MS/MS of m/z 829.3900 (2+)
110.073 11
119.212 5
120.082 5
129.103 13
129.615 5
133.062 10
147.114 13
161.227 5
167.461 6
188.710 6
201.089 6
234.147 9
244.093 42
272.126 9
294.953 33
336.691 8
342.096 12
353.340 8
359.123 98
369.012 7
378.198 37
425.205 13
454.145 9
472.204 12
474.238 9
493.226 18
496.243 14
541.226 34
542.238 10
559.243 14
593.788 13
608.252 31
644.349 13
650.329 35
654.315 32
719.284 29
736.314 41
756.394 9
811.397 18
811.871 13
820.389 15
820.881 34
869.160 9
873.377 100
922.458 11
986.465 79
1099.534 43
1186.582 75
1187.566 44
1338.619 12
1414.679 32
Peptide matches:
  N[+0.9840]QDLSILHQDDGSSK: 80%
  NQ[+0.9840]DLSILHQDDGSSK: 20%
These differ only in where the modification sits.
Taxon: Homo sapiens
Measured neutral mass: 1656.765 Da
Peak assignments (best match): 147.11 -> y1 +K | 234.15 -> y2 +S | 378.20 -> y4 +GS | 493.23 -> y5 +D | 608.25 -> y6 +D | 736.31 -> y7 +Q | 873.38 -> y8 +H | 986.47 -> y9 +L | 1099.53 -> y10 +I | 1186.58 -> y11 +S | 593.79 -> y11^2+ | 650.33 -> y12^2+ +L | 1414.68 -> y13 +D | 244.09 -> b2 +N[+0.9840]Q | 359.12 -> b3 +D | 472.20 -> b4 +L | 559.24 -> b5 +S | 922.46 -> b8 +ILH | 129.10 -> y1-H2O | 719.28 -> y7-NH3 | 342.10 -> b3-NH3 | 541.23 -> b5-H2O | 654.32 -> b6-H2O | 820.39 -> prec-H2O^2+ | 820.88 -> prec-NH3^2+ | 110.07 -> immonium H

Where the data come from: The sample was obtained from Homo sapiens. Fragmentation was carried out by HCD.